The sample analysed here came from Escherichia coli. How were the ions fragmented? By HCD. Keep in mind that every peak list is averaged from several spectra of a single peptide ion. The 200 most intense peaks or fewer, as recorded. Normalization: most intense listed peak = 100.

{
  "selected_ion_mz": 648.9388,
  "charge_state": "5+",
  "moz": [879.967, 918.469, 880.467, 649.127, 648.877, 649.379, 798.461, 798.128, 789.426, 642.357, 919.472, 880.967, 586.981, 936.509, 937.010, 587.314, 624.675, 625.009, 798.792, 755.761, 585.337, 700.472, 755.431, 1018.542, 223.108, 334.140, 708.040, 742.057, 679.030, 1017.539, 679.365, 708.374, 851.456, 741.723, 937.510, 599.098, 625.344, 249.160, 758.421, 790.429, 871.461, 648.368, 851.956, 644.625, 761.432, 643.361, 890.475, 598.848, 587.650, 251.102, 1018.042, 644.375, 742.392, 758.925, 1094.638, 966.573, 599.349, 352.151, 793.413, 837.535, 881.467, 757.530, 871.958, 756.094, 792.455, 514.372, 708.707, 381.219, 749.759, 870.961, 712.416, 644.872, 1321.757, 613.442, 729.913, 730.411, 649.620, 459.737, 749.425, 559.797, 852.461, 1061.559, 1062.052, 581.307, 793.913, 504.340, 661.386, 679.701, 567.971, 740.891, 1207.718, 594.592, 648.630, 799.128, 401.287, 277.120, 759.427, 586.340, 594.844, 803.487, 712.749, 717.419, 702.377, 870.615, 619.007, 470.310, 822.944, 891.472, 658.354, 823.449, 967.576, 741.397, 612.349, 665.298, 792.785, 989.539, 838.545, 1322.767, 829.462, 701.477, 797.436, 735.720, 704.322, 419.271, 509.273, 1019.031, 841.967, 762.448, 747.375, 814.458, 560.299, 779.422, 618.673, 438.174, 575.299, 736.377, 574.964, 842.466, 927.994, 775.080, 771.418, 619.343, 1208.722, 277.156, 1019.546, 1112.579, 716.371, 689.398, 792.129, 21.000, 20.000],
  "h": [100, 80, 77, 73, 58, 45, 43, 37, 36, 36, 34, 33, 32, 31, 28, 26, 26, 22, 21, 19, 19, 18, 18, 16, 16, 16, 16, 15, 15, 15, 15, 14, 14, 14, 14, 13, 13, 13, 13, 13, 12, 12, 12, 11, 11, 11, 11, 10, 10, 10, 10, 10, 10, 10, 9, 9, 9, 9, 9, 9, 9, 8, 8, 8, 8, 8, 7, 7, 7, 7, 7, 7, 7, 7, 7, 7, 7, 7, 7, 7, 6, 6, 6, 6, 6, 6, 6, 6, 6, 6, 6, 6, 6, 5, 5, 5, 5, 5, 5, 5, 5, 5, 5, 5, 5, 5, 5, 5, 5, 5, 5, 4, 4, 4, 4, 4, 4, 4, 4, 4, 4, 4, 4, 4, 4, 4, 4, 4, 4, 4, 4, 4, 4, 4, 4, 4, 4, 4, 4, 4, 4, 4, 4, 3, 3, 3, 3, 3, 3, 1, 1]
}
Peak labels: 334.140: internal GFE, 352.151: internal TSY, 401.287: y3, 419.271: y7²⁺, 459.737: b8²⁺, 470.310: b4, 509.273: b9²⁺, 514.372: y4, 559.797: b10²⁺, 560.299: b10²⁺ M+1, 585.337: b5, 586.340: b5 M+1, 613.442: y5, 642.357: b6, 643.361: b6 M+1, 700.472: y6, 701.477: y6 M+1, 761.432: a7, 762.448: a7 M+1, 771.418: b7-H2O, 775.080: y21³⁺, 789.426: b7, 790.429: b7 M+1, 837.535: y7, 838.545: y7 M+1, 871.461: y16-H2O²⁺, 871.958: y16-H2O²⁺ M+1, 890.475: a8, 891.472: a8 M+1, 918.469: b8, 919.472: b8 M+1, 927.994: y17-H2O²⁺, 966.573: y8, 967.576: y8 M+1, 989.539: a9, 1017.539: b9, 1018.542: y18²⁺, 1019.031: y18²⁺ M+1, 1019.546: y18²⁺ M+2, 1094.638: y9, 1112.579: y20²⁺, 1207.718: y10, 1208.722: y10 M+1
Top hit: VRLTN[Deamidated]GFEVTSYIGGEGHN[Deamidated]LQEHSVILIR - 99%
Monoisotopic mass: 3239.6575 Da; Share of listed intensity explained: 27%; Bond coverage: 16 of 28; From protein: Small ribosomal subunit protein uS12 (rpsL, P0A7S3); Organism: Escherichia coli; Order taken from the database: V1-T4, Y12-N19, L27-R29